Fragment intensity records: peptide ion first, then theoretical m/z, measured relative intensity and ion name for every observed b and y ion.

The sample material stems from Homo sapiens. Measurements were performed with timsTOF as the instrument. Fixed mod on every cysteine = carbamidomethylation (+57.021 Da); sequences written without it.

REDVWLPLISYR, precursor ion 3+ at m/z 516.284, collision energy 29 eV
286.151 33 b2
374.721 26 y6++
401.178 30 b3
425.214 42 y3
431.263 10 y7++
500.246 23 b4
538.298 53 y4
651.382 56 y5
686.326 73 b5
748.435 100 y6
799.410 64 b6
861.519 33 y7
1047.599 34 y8

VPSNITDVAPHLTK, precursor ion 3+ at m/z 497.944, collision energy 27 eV
298.182 50 y5++
361.245 27 y3
383.235 44 y7++
398.203 51 b4
491.272 100 y9++
498.303 28 y4
511.287 40 b5
547.814 58 y10++
595.356 70 y5
612.335 72 b6
648.351 29 y12++
666.393 45 y6
696.878 21 y13++
727.362 45 b7
765.462 44 y7
826.430 47 b8
880.489 45 y8
981.536 46 y9
1094.620 51 y10

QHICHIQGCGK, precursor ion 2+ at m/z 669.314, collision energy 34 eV
266.125 99 b2
364.165 100 y3
379.209 36 b3
662.329 39 y6
799.388 45 y7
917.441 39 b7
959.419 46 y8
1072.503 96 y9
1191.515 38 b10

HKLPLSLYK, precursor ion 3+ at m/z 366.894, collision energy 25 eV
238.653 92 b4++
266.161 51 b2
310.176 99 y2
379.245 52 b3
395.253 100 b7++
423.260 59 y3
476.298 26 b4
510.292 69 y4
623.376 29 y5
676.414 74 b6
789.498 42 b7

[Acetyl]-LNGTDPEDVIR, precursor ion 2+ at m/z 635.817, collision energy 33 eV
327.166 55 b3
387.271 40 y3
428.214 76 b4
502.298 43 y4
543.241 47 b5
631.341 38 y5
728.394 100 y6
843.421 27 y7
944.468 34 y8
1001.490 25 y9
1115.533 22 y10

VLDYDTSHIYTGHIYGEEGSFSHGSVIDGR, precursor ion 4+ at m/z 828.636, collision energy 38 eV
213.160 56 b2
232.140 33 y2
328.187 56 b3
347.167 54 y3
420.720 48 y8++
460.251 59 y4
464.236 52 y9++
491.250 17 b4
559.320 44 y5
604.285 31 b10++
606.277 30 b5
609.797 28 y12++
646.352 26 y6
674.318 68 y13++
703.373 14 y7
738.839 46 y14++
751.849 96 b13++
767.350 44 y15++
794.357 21 b7
808.391 100 b14++
840.432 21 y8
848.882 51 y16++
889.923 26 b15++
905.424 50 y17++
918.434 30 b16++
927.464 14 y9
973.953 31 y18++
1044.500 69 b9
1134.519 83 y21++
1193.037 28 b21++
1207.563 56 b10
1218.586 23 y12
1236.553 25 b22++
1259.591 38 y23++
1365.632 11 b12
1533.693 24 y15

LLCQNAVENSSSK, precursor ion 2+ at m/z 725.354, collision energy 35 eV
387.206 93 b3
522.252 81 y5
750.363 77 y7
821.400 100 y8
935.443 38 y9
1063.501 64 y10

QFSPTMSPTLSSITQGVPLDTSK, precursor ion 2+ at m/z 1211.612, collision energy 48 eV
660.356 50 y6
692.307 100 b6
759.425 78 y7
779.339 89 b7
816.446 91 y8
944.505 64 y9
1045.552 54 y10
1158.636 61 y11
1332.701 52 y13

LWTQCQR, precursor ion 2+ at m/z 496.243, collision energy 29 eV
300.171 20 b2
303.178 5 y2
401.218 3 b3
463.208 7 y3
529.277 6 b4
591.267 24 y4
692.314 100 y5
817.366 5 b6
878.394 9 y6

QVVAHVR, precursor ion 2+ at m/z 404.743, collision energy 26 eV
274.187 56 y2
327.203 46 b3
411.246 44 y3
482.283 96 y4
581.352 100 y5
634.367 21 b6
680.420 22 y6

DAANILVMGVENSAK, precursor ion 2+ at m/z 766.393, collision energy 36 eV
258.108 38 b3
305.182 43 y3
372.151 100 b4
419.225 45 y4
485.235 17 b5
548.267 67 y5
598.320 89 b6
647.336 45 y6
697.388 84 b7
704.357 43 y7
828.428 50 b8
835.398 28 y8
934.466 31 y9
1047.550 15 y10
1160.634 21 y11
1227.604 20 b12
1314.636 44 b13
1345.714 19 y13

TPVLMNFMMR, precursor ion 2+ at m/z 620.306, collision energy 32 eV
298.176 58 b3
306.159 14 y2
411.260 30 b4
437.200 37 y3
542.301 12 b5
584.268 45 y4
656.344 26 b6
698.311 29 y5
803.412 42 b7
829.352 100 y6
942.436 25 y7
1041.504 31 y8
1138.557 17 y9

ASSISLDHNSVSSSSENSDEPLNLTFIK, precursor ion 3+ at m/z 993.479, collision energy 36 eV
260.197 100 y2
407.265 58 y3
473.292 31 y8++
508.313 29 y4
621.397 54 y5
643.305 30 b13++
686.821 45 b14++
695.864 89 y12++
730.337 67 b15++
735.440 36 y6
794.858 93 b16++
803.902 24 y14++
811.394 49 b8
847.418 88 y15++
851.879 33 b17++
890.934 63 y16++
895.395 84 b18++
925.437 52 b9
934.450 67 y17++
945.577 38 y8
952.909 67 b19++
1012.469 88 b10
1017.430 65 b20++
1074.619 36 y9
1111.538 26 b11
1179.520 61 b23++
1189.646 29 y10
1198.570 44 b12
1236.062 70 b24++
1276.678 46 y11
1285.602 29 b13
1286.586 31 b25++
1310.622 78 y24++
1372.634 29 b14
1390.721 26 y12
1416.662 27 b27++